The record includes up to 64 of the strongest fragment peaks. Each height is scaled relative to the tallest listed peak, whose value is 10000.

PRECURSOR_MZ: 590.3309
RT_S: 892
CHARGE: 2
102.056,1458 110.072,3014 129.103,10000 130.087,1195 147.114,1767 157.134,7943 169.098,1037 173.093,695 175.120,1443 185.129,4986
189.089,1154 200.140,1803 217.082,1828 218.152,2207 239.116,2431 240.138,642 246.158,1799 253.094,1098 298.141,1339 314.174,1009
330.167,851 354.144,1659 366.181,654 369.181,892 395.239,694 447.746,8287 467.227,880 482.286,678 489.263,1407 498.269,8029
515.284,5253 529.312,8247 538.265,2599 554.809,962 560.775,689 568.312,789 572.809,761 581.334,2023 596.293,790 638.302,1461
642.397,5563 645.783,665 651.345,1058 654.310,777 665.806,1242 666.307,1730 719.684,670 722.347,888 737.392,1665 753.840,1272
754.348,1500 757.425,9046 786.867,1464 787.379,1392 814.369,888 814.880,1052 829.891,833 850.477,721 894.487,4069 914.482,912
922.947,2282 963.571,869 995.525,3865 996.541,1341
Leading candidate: AITHDLPGVTR
Estimated confidence: confident, 99%
Could also be: none found
Elemental formula: C51H86N16O16 | Intensity explained: 54% | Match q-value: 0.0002 | From protein: GTPase Der (der, A0A4P6HIC9) | Protein positions: 28-38 | Stretches of unproven order: P7-T10
Peak identities: 175.120 [y_1 +R], 529.312 [y_5], 642.397 [y_6 +L], 757.425 [y_7 +D], 894.487 [y_8 +H], 447.746 [y_8^2], 995.525 [y_9 +T], 498.269 [y_9^2], 554.809 [y_10^2 +I], 185.129 [b_2 +AI], 538.265 [b_5 +THD], 651.345 [b_6 +L], 489.263 [y_9-H2O^2], 157.134 [a_2], 239.116 [int. TH], 253.094 [int. HD], 354.144 [int. THD], 366.181 [int. HDL], 467.227 [int. ITHD], 110.072 [imm H]

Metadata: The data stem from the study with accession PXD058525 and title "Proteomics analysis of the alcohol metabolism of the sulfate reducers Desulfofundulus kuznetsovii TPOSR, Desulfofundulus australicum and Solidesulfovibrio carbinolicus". Recorded for this sample: material: cells; genotype: wild type; treatment: electron donor: ethanol; dose: 20 mM; medium: sulfate basal medium with cobalt and vitamin B12; time: mid-exponential phase. The sample was digested using trypsin. Note that the data were acquired on Orbitrap Exploris 480 with HCD fragmentation.